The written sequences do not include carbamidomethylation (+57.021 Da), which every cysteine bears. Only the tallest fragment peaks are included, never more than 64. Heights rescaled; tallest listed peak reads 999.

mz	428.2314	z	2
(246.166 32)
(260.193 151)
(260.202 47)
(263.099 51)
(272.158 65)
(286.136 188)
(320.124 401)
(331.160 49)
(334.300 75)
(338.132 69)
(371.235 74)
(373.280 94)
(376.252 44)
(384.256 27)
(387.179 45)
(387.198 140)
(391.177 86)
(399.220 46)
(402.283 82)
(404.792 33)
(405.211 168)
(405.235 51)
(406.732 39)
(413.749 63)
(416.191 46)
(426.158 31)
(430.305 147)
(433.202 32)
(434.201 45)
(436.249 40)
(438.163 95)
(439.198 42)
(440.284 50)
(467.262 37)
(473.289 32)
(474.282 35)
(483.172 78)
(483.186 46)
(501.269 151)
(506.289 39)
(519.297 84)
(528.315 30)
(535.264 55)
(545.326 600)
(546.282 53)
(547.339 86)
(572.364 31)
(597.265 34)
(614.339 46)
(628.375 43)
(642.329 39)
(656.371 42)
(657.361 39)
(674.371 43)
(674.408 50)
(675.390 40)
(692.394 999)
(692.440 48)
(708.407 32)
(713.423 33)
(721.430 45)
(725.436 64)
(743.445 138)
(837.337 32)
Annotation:
260.193 → y2 +LK
373.280 → y3 +L
430.305 → y4 +G
545.326 → y5 +D
692.394 → y6 +F
426.158 → b3 +YFD
483.186 → b4 +G
286.136 → internal-DGL
320.124 → internal-FDG
399.220 → internal-DGLL
Ranking:
1. YFDGLLK, probability 98%
Mass error: -6.5 ppm
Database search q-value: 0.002
From protein: dTDP-glucose 4,6-dehydratase (CCNA_01204, A0A0H3C7D3)
Taxon: Caulobacter vibrioides
Observed mass: 854.448 Da
Order not fixed by the main ion series: L6-K7

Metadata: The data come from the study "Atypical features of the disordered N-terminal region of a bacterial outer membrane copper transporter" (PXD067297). The sample derives from Caulobacter vibrioides NA1000. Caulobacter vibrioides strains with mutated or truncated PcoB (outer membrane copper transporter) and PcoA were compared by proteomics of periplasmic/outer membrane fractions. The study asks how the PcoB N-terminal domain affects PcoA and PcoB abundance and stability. Proteins were digested with trypsin. Data acquired on timsTOF Pro.